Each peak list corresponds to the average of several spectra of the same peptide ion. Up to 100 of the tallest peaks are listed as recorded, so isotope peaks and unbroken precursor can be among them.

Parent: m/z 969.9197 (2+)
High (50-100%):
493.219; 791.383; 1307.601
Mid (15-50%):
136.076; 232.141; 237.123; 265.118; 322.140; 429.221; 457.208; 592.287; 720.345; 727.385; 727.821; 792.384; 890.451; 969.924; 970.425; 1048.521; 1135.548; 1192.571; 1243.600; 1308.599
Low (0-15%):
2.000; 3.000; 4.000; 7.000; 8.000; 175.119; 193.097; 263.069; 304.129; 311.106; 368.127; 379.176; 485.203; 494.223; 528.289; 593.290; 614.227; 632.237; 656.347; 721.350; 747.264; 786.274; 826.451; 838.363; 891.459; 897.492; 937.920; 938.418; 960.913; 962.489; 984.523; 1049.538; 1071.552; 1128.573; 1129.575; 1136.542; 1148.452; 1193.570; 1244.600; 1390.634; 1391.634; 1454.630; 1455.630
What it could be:
1) TYGYM(ox)N(deam)GSSAVAQVNM(ox)GR [99%]
Mods: oxidation on M5, deamidation on N6 and oxidation on M16; Chemical formula: C79H123N23O30S2; Calculated monoisotopic mass: 1937.8248 Da; Explained intensity: 98%; Backbone bonds with an ion: 15 of 17; Residues whose order the peaks leave open: T1-Y2, S9-A10
Matched peaks:
y1: 175.119
y2: 232.141
y3: 379.176
y4: 493.219
y5: 592.287
y6: 720.345
y7: 791.383
y8: 890.451
y10: 1048.521
y11: 1135.548
y12: 1192.571
y13: 1307.601
y14: 1454.630
y14^2+: 727.821
b2: 265.118
b3: 322.140
b4: 485.203
b5: 632.237
b6: 747.264
b11: 1148.452
y4-CH4SO: 429.221
y5-CH4SO: 528.289
y6-CH4SO: 656.347
y7-CH4SO: 727.385
y8-CH4SO: 826.451
y9-CH4SO: 897.492
y10-CH4SO: 984.523
y11-CH4SO: 1071.552
y12-CH4SO: 1128.573
y13-CH4SO: 1243.600
y14-CH4SO: 1390.634
b3-H2O: 304.129
b5-H2O: 614.227
b7-H2O: 786.274
a2: 237.123
a4: 457.208
p-CH4SO^2+: 937.920
p-H2O^2+: 960.913
p^2+: 969.924
internal M(ox)N(deam): 263.069
internal YM(ox): 311.106
internal GYM(ox): 368.127
imm Y: 136.076
y4 iso1: 494.223
y5 iso1: 593.290
y6 iso1: 721.350
y7 iso1: 792.384
y8 iso1: 891.459
p-CH4SO^2+ iso1: 938.418
p^2+ iso1: 970.425
y10 iso1: 1049.538
y12-CH4SO iso1: 1129.575
y11 iso1: 1136.542
y12 iso1: 1193.570
y13-CH4SO iso1: 1244.600
y13 iso1: 1308.599
y14-CH4SO iso1: 1391.634
y14 iso1: 1455.630

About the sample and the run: Sample source (organism): Escherichia coli. The fragmentation method was HCD.